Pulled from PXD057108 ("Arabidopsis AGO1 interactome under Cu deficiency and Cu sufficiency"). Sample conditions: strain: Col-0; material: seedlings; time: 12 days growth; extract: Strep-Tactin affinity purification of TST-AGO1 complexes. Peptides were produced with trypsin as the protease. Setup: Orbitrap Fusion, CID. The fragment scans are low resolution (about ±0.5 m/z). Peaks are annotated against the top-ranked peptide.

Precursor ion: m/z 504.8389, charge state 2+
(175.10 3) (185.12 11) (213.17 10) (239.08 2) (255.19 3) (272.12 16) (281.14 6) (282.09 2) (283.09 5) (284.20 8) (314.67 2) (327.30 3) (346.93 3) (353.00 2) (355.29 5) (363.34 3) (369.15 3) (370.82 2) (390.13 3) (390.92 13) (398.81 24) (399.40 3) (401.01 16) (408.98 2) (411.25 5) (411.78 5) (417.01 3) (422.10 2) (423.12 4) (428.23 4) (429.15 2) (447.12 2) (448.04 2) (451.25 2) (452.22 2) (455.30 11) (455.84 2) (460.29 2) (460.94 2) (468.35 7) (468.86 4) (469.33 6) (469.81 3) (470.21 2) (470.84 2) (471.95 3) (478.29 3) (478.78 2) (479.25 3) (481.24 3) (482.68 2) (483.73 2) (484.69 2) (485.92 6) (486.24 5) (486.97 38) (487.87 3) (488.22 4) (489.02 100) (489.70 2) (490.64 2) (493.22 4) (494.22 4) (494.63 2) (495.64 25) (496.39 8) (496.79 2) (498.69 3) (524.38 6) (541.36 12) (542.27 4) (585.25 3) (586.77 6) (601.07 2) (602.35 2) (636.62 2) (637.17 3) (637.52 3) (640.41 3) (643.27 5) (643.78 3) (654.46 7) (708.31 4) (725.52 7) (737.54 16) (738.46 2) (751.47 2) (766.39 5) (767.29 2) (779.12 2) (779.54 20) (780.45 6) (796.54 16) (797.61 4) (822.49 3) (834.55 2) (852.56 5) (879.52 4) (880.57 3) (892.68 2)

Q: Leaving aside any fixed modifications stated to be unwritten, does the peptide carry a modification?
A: No, there is none to report.

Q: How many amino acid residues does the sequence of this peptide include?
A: 9 residues in total.

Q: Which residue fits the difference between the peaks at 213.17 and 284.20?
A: That is a gap of 71.03, so it matches alanine (A) (residue mass 71.04).

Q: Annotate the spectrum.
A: 175.10 is y1; 272.12 is y2; 428.23 is y3; 541.36 is y4; 654.46 is y5; 725.52 is y6; 796.54 is y7; 398.81 is y7^2; 455.30 is y8^2; 213.17 is b2; 284.20 is b3; 355.29 is b4; 468.35 is b5; 737.54 is b7; 834.55 is b8; 255.19 is y2-17; 411.25 is y3-17; 524.38 is y4-17; 779.54 is y7-17; 185.12 is a2; 495.64 is precursor-18^2; 542.27 is y4 13C; 738.46 is b7 13C; 780.45 is y7-17 13C; 797.61 is y7 13C

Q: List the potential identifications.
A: VIAALLRPR
Confidence: 0.99

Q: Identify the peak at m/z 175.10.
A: It is y1 at m/z 175.10: the last residue (R), charge 1+.